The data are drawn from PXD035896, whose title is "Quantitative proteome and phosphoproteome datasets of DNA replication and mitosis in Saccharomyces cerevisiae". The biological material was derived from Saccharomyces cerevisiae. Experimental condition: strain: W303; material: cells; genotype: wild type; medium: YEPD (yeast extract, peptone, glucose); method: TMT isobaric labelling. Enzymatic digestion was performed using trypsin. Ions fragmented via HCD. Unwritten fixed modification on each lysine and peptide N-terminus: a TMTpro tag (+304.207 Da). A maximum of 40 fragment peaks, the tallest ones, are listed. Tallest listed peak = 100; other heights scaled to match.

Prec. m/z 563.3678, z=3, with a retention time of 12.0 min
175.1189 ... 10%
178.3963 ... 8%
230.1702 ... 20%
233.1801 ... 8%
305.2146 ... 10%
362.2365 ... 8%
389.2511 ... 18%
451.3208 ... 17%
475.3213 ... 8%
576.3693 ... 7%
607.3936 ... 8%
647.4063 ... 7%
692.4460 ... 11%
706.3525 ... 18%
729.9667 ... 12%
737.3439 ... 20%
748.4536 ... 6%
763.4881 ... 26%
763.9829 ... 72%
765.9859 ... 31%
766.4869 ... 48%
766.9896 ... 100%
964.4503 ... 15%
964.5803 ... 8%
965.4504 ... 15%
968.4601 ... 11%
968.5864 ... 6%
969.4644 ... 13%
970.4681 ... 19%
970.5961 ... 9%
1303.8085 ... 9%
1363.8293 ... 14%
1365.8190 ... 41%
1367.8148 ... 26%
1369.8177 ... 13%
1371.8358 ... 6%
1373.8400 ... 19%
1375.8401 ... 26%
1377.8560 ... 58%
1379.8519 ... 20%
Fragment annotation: 451.3208 y1 +K, 607.3936 y6(2+), 362.2365 b1 +G, 475.3213 b2 +L, 576.3693 b3 +T, 647.4063 b4 +A, 748.4536 b5 +T, 305.2146 tag ion
Candidate peptides: {"GLTATGKK": "90%"}
Elemental formula: C57[13C]21H137N13[15N]6O20
Precursor error: +0.1 ppm
Share of listed intensity explained: 9%
Bond coverage: 6 of 7
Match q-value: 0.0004
Observed mass: 1687.082 Da